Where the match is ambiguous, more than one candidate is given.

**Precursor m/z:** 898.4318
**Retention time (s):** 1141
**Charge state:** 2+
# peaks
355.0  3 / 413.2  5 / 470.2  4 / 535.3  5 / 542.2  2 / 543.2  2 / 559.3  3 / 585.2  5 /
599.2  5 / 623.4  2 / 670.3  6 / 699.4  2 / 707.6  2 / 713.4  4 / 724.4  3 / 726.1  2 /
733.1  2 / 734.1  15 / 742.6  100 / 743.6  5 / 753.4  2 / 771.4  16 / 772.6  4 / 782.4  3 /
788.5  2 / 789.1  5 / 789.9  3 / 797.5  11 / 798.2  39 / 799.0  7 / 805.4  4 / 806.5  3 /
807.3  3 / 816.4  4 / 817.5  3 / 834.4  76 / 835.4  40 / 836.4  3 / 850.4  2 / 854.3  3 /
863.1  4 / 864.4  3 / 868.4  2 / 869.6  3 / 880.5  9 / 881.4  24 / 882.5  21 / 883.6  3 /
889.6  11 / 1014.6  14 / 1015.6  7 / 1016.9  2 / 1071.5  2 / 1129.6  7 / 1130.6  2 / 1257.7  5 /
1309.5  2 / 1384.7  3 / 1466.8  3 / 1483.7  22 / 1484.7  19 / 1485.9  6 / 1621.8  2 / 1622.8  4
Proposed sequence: AIQPEQDDKTQETHR (secure)
Formula: C73H118N24O29
Monoisotopic mass: 1794.8497 Da
Precursor error: -0.3 ppm
Share of listed intensity explained: 47%
Protein: Alpha-glucosidase (HNR31_001644, A0A7V9Z6L9)
Specificity: one end was not made by the enzyme
Explained peaks: 413.2 is y_3, 542.2 is y_4, 670.3 is y_5, 742.6 is y_12²⁺, 753.4 is y_6-H2O, 771.4 is y_6, 772.6 is y_6 iso1, 782.4 is b_7, 797.5 is y_13-H2O²⁺, 863.1 is y_14²⁺, 880.5 is b_8-NH3, 881.4 is y_7-H2O, 889.6 is parent-H2O²⁺, 1014.6 is y_8, 1015.6 is y_8 iso1, 1129.6 is y_9, 1130.6 is y_9 iso1, 1257.7 is y_10, 1483.7 is y_12, 1484.7 is b_13, 1485.9 is b_13 iso1, 1621.8 is b_14

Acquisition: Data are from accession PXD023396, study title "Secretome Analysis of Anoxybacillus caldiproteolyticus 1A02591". The sample derives from Thermaerobacillus caldiproteolyticus. The sample: strain: 1A02591; material: culture supernatant (secretome); medium: casein medium (0.3% casein, 0.2% yeast extract, artificial seawater, pH 7.5); time: 12 h growth at 55°C; extract: TCA/acetone precipitated proteins, trypsin digest; genome: JAEILW000000000. The proteins were cleaved with trypsin. Recorded with CID fragmentation (instrument: LTQ Orbitrap Elite). Expect fragment mass errors of up to 0.5 m/z.